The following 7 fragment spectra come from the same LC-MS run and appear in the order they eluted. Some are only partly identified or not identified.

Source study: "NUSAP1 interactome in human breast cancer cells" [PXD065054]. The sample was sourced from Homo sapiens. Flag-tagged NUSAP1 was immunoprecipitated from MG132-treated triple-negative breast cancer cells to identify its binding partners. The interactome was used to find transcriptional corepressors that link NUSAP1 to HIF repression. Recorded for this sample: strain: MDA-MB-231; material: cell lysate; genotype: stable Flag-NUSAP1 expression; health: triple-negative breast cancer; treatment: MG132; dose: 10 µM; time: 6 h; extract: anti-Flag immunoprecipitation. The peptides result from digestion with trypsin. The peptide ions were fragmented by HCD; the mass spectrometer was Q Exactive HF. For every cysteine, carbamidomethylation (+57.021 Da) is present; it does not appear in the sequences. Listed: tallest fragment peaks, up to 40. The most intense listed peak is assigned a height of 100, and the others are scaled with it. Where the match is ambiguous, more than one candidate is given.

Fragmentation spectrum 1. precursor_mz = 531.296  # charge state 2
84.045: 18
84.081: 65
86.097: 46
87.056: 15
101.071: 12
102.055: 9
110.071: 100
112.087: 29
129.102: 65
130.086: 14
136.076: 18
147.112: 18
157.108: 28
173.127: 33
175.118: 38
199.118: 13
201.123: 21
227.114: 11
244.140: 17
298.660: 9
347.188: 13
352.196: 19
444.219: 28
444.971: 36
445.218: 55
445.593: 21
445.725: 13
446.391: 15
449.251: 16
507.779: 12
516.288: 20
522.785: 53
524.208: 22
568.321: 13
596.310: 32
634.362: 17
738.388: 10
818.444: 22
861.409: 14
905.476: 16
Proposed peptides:
1. RSPSPAPPPR, 0.99
Calculated monoisotopic mass: 1060.5778 Da
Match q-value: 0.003
From protein: Serine/arginine repetitive matrix protein 1 (SRRM1, Q8IYB3)
Ions assigned: 112.087 -> imm R-NH3; 157.108 -> y1-H2O; 175.118 -> y1; 227.114 -> b2-NH3; 244.140 -> b2; 298.660 -> b6++; 347.188 -> b7++; 352.196 -> y3-NH3; 449.251 -> y4-NH3; 522.785 -> p-NH3++; 596.310 -> b6; 634.362 -> y6; 818.444 -> y8; 905.476 -> y9

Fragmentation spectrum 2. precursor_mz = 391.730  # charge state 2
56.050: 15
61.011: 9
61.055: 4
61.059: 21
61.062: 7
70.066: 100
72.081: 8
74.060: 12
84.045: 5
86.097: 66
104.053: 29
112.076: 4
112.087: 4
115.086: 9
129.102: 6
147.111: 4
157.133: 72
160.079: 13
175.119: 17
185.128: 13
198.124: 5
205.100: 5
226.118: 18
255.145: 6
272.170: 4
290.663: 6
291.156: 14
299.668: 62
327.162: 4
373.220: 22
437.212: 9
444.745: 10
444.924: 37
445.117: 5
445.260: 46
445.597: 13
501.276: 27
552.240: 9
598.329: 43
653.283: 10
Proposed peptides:
1. ALPQTPR, 0.80
Ions assigned: 70.066 -> imm P; 74.060 -> imm T; 84.045 -> imm Q-NH3; 86.097 -> imm L/I; 112.087 -> imm R-NH3; 157.133 -> a2; 175.119 -> y1; 185.128 -> b2; 198.124 -> int PQ-CO; 226.118 -> int PQ; 255.145 -> y2-NH3; 272.170 -> y2; 290.663 -> y5-H2O++; 291.156 -> y5-NH3++; 299.668 -> y5++; 373.220 -> y3; 501.276 -> y4; 598.329 -> y5

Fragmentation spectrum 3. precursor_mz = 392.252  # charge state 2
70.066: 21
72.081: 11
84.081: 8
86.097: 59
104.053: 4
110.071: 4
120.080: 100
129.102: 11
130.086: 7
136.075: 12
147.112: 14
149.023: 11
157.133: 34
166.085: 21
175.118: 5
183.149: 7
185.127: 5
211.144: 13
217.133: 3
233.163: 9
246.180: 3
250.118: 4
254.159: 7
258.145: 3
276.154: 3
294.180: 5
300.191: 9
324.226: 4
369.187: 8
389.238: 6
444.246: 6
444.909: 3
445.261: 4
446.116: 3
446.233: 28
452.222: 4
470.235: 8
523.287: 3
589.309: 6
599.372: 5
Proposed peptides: unassigned

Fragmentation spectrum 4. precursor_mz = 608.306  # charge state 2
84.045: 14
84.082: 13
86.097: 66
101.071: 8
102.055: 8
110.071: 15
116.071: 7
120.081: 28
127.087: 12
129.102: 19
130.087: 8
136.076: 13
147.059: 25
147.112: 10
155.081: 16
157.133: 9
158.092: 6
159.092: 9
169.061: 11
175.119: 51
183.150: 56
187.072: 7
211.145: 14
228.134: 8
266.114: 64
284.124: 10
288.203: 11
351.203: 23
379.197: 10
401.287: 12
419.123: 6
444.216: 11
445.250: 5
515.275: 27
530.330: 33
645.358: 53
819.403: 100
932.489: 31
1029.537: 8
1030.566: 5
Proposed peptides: unknown

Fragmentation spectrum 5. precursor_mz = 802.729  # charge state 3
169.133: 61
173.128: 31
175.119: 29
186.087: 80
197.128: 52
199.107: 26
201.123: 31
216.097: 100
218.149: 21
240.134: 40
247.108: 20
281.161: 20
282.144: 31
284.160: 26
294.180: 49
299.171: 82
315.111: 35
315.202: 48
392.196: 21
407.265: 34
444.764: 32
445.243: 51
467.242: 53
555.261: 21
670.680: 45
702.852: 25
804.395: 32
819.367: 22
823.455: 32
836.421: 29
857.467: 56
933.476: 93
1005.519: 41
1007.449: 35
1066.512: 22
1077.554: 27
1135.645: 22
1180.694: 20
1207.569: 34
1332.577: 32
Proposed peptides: unassigned

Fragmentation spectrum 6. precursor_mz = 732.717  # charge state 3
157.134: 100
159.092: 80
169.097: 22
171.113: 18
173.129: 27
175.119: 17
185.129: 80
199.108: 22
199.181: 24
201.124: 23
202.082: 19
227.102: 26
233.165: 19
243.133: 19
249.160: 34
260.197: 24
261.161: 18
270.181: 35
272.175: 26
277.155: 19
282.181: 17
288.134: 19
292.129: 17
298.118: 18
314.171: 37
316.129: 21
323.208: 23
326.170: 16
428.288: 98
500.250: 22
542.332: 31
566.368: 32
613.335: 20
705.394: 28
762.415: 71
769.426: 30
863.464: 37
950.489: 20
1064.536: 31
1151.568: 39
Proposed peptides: no reliable match

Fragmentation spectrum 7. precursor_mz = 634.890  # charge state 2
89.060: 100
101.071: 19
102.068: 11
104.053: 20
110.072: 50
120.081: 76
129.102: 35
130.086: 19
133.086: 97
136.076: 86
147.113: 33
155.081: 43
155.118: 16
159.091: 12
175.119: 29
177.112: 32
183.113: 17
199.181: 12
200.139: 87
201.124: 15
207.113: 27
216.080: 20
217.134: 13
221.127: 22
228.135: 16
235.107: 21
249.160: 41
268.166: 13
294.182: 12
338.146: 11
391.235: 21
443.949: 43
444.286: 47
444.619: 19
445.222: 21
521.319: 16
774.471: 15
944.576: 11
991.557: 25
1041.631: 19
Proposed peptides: no reliable match